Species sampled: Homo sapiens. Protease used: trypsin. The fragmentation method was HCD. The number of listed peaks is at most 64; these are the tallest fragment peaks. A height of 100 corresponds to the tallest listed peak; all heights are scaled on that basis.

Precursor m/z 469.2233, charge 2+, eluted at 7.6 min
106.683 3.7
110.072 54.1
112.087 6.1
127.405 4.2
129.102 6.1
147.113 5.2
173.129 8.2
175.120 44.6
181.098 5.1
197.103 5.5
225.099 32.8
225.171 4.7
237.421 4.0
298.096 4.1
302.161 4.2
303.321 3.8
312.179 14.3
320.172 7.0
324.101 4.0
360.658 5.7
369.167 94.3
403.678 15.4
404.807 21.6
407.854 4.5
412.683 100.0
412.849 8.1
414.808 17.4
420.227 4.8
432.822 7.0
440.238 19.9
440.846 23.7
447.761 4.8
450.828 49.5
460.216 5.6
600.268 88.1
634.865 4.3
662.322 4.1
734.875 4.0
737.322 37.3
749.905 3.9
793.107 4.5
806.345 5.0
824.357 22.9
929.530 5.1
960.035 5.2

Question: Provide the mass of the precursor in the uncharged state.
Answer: Multiplying (m/z − 1.00728) by 2 gives a neutral mass of 936.432 Da.

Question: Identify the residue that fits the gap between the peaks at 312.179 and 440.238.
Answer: With a residue mass of 128.059, glutamine (Q) matches the gap of 128.059.

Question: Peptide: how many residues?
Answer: 7 amino acid residues.

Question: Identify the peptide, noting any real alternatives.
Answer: ISHC[+57.0215]QHR - good, 90%

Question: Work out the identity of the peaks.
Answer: 175.12: y1 | 312.18: y2 | 440.24: y3 | 600.27: y4 | 737.32: y5 | 369.17: y5^2 | 824.36: y6 | 412.68: y6^2 | 360.66: y5-NH3^2 | 806.35: y6-H2O | 403.68: y6-H2O^2 | 320.17: b3-H2O | 173.13: a2 | 460.22: precursor-H2O^2 | 197.10: internal SH-CO | 225.10: internal SH | 298.10: internal HC[+57.0215] | 110.07: immonium H | 112.09: immonium R-NH3

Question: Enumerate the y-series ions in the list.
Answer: y1, y2, y3, y4, y5 and y6.

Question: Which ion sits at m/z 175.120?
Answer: At m/z 175.120 the ion is y1, which denotes the last residue (R), charge 1+.